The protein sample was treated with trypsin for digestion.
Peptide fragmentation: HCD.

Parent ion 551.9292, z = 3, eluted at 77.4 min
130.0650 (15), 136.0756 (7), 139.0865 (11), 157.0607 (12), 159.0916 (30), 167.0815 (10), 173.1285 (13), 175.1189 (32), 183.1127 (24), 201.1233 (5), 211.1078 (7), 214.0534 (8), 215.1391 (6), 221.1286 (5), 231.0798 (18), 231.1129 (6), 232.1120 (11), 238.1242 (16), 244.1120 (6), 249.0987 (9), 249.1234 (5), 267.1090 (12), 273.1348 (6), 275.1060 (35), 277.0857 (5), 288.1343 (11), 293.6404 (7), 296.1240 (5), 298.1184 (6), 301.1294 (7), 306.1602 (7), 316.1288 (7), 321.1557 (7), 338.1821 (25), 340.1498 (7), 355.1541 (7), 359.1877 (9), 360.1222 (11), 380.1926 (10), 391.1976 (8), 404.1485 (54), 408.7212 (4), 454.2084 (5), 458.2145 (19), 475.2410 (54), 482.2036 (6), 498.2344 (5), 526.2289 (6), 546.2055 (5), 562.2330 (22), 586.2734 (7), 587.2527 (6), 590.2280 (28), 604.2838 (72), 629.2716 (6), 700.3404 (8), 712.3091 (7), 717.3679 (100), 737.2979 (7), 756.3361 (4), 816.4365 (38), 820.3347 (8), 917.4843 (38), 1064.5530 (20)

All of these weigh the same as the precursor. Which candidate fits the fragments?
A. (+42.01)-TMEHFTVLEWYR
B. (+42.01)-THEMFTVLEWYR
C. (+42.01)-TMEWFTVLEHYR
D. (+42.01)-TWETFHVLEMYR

C, peptide (+42.01)-TMEWFTVLEHYR. Matched b and y ions by option: 4 for A, 2 for B, 15 for C and 2 for D.

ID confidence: 99%
Fragment annotation: imm(Y) = 136.0756, imm(W) = 159.0916, int. TV-CO = 173.1285, y1+ = 175.1189, int. TV-H2O = 183.1127, int. TV = 201.1233, int. FT-CO = 221.1286, int. FT-H2O = 231.1129, y3++ = 238.1242, int. EH-H2O = 249.0987, int. FT = 249.1234, int. EH = 267.1090, int. HY-CO = 273.1348, b2+ = 275.1060, int. EW-CO = 288.1343, y4-H2O++ = 293.6404, int. EW-H2O = 298.1184, int. HY = 301.1294, int. EW = 316.1288, y2-NH3+ = 321.1557, y2+ = 338.1821, y5++ = 359.1877, int. LEH = 380.1926, b3+ = 404.1485, y6++ = 408.7212, y3-NH3+ = 458.2145, y3+ = 475.2410, a4+ = 562.2330, y4-H2O+ = 586.2734, y4-NH3+ = 587.2527, b4+ = 590.2280, y4+ = 604.2838, y5-NH3+ = 700.3404, y5+ = 717.3679, b5+ = 737.2979, y6+ = 816.4365, b6-H2O+ = 820.3347, y7+ = 917.4843, y8+ = 1064.5530